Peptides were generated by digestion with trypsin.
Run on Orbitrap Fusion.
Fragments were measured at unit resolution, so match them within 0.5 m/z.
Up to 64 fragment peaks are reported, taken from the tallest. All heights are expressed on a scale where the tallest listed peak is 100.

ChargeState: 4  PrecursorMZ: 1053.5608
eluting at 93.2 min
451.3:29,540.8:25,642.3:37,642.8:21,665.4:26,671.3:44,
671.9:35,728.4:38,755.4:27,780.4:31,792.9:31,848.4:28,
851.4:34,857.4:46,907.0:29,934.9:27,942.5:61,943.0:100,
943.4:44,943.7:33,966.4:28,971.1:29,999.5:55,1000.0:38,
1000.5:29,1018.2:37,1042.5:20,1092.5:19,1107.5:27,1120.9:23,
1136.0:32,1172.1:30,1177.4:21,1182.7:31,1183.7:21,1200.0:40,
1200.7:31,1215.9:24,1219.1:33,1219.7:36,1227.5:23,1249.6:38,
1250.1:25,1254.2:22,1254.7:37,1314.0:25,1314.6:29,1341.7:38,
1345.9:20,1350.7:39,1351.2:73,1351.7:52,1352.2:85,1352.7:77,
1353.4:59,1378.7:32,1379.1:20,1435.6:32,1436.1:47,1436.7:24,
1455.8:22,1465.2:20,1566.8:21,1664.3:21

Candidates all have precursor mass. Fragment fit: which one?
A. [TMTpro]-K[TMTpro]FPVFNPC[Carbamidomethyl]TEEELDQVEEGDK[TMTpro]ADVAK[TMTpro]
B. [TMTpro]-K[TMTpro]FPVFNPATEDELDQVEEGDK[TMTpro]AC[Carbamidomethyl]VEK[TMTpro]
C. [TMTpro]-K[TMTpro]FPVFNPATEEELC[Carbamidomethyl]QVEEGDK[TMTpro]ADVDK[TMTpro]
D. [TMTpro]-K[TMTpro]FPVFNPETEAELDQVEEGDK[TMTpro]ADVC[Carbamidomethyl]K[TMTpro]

C, [TMTpro]-K[TMTpro]FPVFNPATEEELC[Carbamidomethyl]QVEEGDK[TMTpro]ADVDK[TMTpro]. Count of matched b and y ions: 9 for A, 13 for B, 33 for C and 15 for D.

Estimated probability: 0.99
Fragment annotation:
* 451.3 = y1
* 540.8 = b4^2
* 665.4 = y3
* 671.3 = b6^2
* 755.4 = b8^2
* 780.4 = y4
* 851.4 = y5
* 857.4 = y10^2
* 907.0 = y11^2
* 934.9 = b11^2
* 971.1 = y12^2
* 999.5 = b12^2
* 1107.5 = y14^2
* 1136.0 = b14^2
* 1172.1 = y15^2
* 1200.0 = b15^2
* 1249.6 = b16^2
* 1254.7 = b25^3
* 1314.6 = b17^2
* 1341.7 = b6
* 1351.7 = y18^2
* 1378.7 = b18^2
* 1436.1 = y20^2
* 1455.8 = y8
* 1465.2 = b20^2
* 1664.3 = y24^2